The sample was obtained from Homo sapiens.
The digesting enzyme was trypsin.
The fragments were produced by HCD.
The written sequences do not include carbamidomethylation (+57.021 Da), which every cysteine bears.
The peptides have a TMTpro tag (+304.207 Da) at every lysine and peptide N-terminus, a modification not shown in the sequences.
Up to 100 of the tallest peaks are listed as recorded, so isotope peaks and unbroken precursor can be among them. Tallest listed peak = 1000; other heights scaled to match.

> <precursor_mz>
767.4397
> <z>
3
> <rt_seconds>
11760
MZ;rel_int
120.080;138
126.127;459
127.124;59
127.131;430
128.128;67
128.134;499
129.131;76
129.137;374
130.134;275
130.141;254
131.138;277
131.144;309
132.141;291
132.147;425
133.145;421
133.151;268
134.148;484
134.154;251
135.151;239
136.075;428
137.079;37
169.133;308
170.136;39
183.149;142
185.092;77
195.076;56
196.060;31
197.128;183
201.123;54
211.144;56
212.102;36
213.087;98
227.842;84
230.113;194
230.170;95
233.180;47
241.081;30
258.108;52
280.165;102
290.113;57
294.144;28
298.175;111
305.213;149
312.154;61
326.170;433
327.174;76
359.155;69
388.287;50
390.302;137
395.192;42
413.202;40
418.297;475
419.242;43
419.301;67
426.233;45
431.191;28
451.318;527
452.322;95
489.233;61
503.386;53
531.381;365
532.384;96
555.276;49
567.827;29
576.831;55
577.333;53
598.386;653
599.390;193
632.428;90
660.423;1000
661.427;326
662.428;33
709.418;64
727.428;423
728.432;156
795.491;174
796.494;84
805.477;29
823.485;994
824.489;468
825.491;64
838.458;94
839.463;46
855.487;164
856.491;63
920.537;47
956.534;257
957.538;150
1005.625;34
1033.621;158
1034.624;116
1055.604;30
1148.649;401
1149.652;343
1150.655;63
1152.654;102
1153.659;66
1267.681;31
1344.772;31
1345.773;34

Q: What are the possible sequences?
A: LIEYPIDPVTQEFK
Probability: 0.99
Alternative assignments: n/a

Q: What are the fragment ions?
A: 451.32 -> y1; 598.39 -> y2; 727.43 -> y3; 855.49 -> y4; 956.53 -> y5; 1055.60 -> y6; 1152.65 -> y7; 576.83 -> y7(2+); 1267.68 -> y8; 418.30 -> b1; 531.38 -> b2; 660.42 -> b3; 823.49 -> b4; 920.54 -> b5; 1033.62 -> b6; 1148.65 -> b7; 1344.77 -> b9; 709.42 -> y3-H2O; 838.46 -> y4-NH3; 419.24 -> y4-H2O(2+); 567.83 -> y7-H2O(2+); 805.48 -> b4-H2O; 390.30 -> a1; 503.39 -> a2; 632.43 -> a3; 795.49 -> a4; 1005.63 -> a6; 1150.66 -> precursor(2+); 169.13 -> int PV-CO; 183.15 -> int PI-CO; 185.09 -> int DP-CO; 197.13 -> int PV; 201.12 -> int VT; 211.14 -> int PI; 212.10 -> int TQ-H2O; 213.09 -> int DP; 230.11 -> int TQ; 258.11 -> int QE; 280.17 -> int PVT-H2O; 298.18 -> int PVT; 312.15 -> int DPV; 326.17 -> int PID; 359.16 -> int TQE; 413.20 -> int DPVT; 426.23 -> int PVTQ; 489.23 -> int YPID; 555.28 -> int PVTQE; 120.08 -> imm(F); 136.08 -> imm(Y); 305.21 -> tag ion; 126.13 -> tag reporter; 127.12 -> tag reporter; 127.13 -> tag reporter; 128.13 -> tag reporter; 128.13 -> tag reporter; 129.13 -> tag reporter; 129.14 -> tag reporter; 130.13 -> tag reporter; 130.14 -> tag reporter; 131.14 -> tag reporter; 131.14 -> tag reporter; 132.14 -> tag reporter; 132.15 -> tag reporter; 133.15 -> tag reporter; 133.15 -> tag reporter; 134.15 -> tag reporter; 134.15 -> tag reporter; 135.15 -> tag reporter; 137.08 -> imm(Y) iso1; 170.14 -> int PV-CO iso1; 327.17 -> int PID iso1; 419.30 -> b1 iso1; 452.32 -> y1 iso1; 532.38 -> b2 iso1; 577.33 -> y7(2+) iso1; 599.39 -> y2 iso1; 661.43 -> b3 iso1; 662.43 -> b3 iso2; 728.43 -> y3 iso1; 796.49 -> a4 iso1; 824.49 -> b4 iso1; 825.49 -> b4 iso2; 839.46 -> y4-NH3 iso1; 856.49 -> y4 iso1; 957.54 -> y5 iso1; 1034.62 -> b6 iso1; 1149.65 -> b7 iso1; 1153.66 -> y7 iso1; 1345.77 -> b9 iso1

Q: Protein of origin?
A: Lymphoid-specific helicase (HELLS, Q9NRZ9), residues 576 to 589.